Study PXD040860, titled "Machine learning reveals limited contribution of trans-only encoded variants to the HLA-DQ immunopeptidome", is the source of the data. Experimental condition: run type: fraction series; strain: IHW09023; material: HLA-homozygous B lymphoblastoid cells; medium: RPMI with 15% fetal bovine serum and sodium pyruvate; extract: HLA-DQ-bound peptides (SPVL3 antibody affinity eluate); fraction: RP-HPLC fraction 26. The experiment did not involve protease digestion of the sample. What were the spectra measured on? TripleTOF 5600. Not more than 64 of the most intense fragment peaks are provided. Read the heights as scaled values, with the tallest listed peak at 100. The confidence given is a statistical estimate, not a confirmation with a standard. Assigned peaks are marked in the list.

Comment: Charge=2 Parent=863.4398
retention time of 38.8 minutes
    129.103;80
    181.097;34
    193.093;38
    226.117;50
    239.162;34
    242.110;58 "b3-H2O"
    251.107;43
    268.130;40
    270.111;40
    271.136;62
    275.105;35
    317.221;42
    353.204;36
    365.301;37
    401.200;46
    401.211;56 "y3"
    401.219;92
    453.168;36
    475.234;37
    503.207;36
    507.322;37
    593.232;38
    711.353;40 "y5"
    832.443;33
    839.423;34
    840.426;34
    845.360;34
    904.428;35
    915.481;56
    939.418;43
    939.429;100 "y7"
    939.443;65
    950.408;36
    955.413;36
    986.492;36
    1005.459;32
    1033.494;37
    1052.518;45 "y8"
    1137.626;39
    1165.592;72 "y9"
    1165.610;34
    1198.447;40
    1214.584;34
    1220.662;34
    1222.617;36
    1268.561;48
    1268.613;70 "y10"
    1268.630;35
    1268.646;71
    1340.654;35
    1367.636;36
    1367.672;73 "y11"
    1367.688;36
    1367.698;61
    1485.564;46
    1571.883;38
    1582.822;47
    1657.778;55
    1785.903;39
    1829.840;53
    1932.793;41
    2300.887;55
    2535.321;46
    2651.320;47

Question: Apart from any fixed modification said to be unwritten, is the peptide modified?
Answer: No, nothing to report.

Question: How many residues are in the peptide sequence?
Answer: 15 amino acid residues.

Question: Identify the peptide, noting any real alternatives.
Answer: {"TASVVCLLNNFYPRE": "99%"}

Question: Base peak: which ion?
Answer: The peak at m/z 939.429 is the ion y7, which here means the last 7 residues (NNFYPRE), charge 1+.

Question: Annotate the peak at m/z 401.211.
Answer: m/z 401.211, ion y3, the last 3 residues (PRE), charge 1+.

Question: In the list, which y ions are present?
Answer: y3, y5, y7, y8, y9, y10 and y11.

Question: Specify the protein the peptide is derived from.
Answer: Immunoglobulin kappa constant (IGKC, P01834), residues 22 to 36 (other genes whose proteins hold it: 1).